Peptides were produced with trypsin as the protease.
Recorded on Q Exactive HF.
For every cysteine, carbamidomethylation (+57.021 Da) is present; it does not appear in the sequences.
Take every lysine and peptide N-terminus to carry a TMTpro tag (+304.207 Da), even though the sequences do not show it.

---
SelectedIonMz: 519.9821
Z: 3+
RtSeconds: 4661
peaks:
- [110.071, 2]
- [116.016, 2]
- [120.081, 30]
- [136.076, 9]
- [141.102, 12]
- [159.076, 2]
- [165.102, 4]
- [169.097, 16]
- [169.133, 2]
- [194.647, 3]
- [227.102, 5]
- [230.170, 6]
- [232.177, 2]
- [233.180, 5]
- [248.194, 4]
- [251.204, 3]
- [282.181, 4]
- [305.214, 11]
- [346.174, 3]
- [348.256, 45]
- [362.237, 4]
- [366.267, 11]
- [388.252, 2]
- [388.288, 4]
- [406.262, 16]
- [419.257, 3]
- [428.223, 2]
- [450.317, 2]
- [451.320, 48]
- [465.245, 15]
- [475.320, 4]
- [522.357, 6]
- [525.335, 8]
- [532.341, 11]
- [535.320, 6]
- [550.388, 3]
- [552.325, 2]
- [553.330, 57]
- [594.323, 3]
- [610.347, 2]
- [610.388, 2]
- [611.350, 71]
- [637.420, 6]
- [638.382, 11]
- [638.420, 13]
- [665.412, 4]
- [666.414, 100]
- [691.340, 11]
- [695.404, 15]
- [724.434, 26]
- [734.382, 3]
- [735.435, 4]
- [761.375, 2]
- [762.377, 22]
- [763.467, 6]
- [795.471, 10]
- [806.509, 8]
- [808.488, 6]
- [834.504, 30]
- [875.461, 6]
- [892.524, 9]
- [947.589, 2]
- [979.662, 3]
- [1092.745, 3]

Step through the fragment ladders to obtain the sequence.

Neutral precursor mass: 1556.924 Da, from m/z 519.9821 at charge 3+.

Beginning at water plus a proton (19.018), read the y ions from the C-terminus:
y1 451.320: +432.302 = K(+304.21)
y2 611.350: +160.030 = C(+57.02)
y3 724.434: +113.084 = L/I
y4 795.471: +71.037 = A
y5 892.524: +97.053 = P
From the final y ion to the whole peptide (MH+): 665.41 = an unassigned stretch

The b ions, taken from the N-terminus, build up from a proton (1.007):
b1 406.262: +405.255 = T with the terminal +304.21
b2 553.330: +147.068 = F
b3 666.414: +113.084 = L/I
b4 763.467: +97.053 = P
b5 834.504: +71.037 = A
b6 947.589: +113.085 = L/I
From the end of the b ladder to the whole peptide (MH+, less water): 592.33 = possibly C(+57.02) + K(+304.21) (order not shown)

Calculated mass 1556.925 Da; matched peptide TFLPALCK. The ladders do not distinguish L from I.

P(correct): 99%
Peak identities: 120.081 (imm F), 141.102 (int(PA-CO)), 169.097 (int(PA)), 282.181 (int(LPA)), 305.214 (whole tag), 406.262 (b1), 451.320 (y1), 525.335 (a2), 535.320 (b2-H2O), 553.330 (b2), 594.323 (y2-NH3), 611.350 (y2), 638.420 (a3), 666.414 (b3), 724.434 (y3), 763.467 (b4), 795.471 (y4), 806.509 (a5), 834.504 (b5), 892.524 (y5), 947.589 (b6)